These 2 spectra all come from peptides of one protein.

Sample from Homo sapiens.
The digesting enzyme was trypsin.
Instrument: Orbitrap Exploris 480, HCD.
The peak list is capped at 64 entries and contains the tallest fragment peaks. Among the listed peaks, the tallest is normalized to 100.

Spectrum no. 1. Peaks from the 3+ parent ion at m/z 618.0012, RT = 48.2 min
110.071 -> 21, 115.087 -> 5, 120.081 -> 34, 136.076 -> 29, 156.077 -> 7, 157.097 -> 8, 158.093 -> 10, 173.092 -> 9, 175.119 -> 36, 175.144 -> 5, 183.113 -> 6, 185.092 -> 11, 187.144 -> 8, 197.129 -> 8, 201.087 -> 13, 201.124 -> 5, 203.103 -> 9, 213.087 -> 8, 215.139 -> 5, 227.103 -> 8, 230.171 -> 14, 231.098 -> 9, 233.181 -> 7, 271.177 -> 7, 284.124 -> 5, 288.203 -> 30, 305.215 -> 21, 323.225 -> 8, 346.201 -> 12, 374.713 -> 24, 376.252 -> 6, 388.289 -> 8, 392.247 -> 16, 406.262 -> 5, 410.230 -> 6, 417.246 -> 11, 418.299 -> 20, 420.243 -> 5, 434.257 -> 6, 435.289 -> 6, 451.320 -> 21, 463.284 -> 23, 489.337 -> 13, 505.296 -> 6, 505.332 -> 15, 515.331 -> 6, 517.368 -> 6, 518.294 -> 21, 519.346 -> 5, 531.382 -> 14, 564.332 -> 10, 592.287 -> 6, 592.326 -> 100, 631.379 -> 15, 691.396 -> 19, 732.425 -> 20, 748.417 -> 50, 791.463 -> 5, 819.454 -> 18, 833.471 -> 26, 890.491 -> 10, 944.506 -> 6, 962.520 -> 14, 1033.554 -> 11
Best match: [TMTpro]-SAEVGAAETTLTELR (99%)
Fragment matches: 592.326 -> b3, 748.417 -> b5, 175.119 -> y1, 288.203 -> y2, 833.471 -> y7, 463.284 -> b2, 518.294 -> y4, 305.215 -> intact tag, 732.425 -> y6, 691.396 -> b4, 819.454 -> b6, 392.247 -> b1, 631.379 -> y5, 962.520 -> y8, 201.087 -> internal AE, 1033.554 -> y9, 417.246 -> y3, 185.092 -> internal TT-H2O, 158.093 -> y1-NH3, 564.332 -> a3, 890.491 -> b7, 173.092 -> internal AE-CO, 231.098 -> internal ET, 203.103 -> internal TT, 157.097 -> internal VG, 213.087 -> internal ET-H2O, 197.129 -> internal TL-H2O, 187.144 -> internal TL-CO, 271.177 -> y2-NH3, 944.506 -> y8-H2O, 435.289 -> a2, 791.463 -> a6, 215.139 -> internal TL

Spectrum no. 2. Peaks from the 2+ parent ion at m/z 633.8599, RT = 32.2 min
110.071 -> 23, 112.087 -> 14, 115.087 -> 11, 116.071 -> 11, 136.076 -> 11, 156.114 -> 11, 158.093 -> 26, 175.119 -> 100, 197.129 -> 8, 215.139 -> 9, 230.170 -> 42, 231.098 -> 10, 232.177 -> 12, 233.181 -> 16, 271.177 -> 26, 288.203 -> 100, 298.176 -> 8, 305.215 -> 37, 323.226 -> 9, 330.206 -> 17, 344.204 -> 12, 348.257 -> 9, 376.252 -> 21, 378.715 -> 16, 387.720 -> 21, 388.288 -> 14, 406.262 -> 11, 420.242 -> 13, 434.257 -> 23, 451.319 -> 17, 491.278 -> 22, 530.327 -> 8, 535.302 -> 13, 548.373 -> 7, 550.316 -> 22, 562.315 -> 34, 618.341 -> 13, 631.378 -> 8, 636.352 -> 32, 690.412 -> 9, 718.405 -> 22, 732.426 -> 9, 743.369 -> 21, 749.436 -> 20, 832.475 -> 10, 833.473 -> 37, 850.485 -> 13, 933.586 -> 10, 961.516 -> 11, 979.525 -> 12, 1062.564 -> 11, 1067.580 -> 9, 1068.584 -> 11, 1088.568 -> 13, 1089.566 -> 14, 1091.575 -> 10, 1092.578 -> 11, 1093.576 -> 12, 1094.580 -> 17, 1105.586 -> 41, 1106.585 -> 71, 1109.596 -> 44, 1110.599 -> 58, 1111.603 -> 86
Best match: [TMTpro]-ETTLTELR (99%)
Fragment matches: 175.119 -> y1, 288.203 -> y2, 833.473 -> y7, 305.215 -> intact tag, 636.352 -> b3, 158.093 -> y1-NH3, 271.177 -> y2-NH3, 434.257 -> b1, 749.436 -> b4, 112.087 -> imm(R-NH3), 535.302 -> b2, 618.341 -> b3-H2O, 850.485 -> b5, 979.525 -> b6, 406.262 -> a1, 961.516 -> b6-H2O, 832.475 -> b5-H2O, 732.426 -> y6, 631.378 -> y5

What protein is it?
Keratin, type I cytoskeletal 18 (KRT18, P05783).

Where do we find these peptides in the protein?
SAEVGAAETTLTELR (286-300), ETTLTELR (293-300).

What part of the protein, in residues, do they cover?
The protein has 430 residues and they cover 15 of them (3%).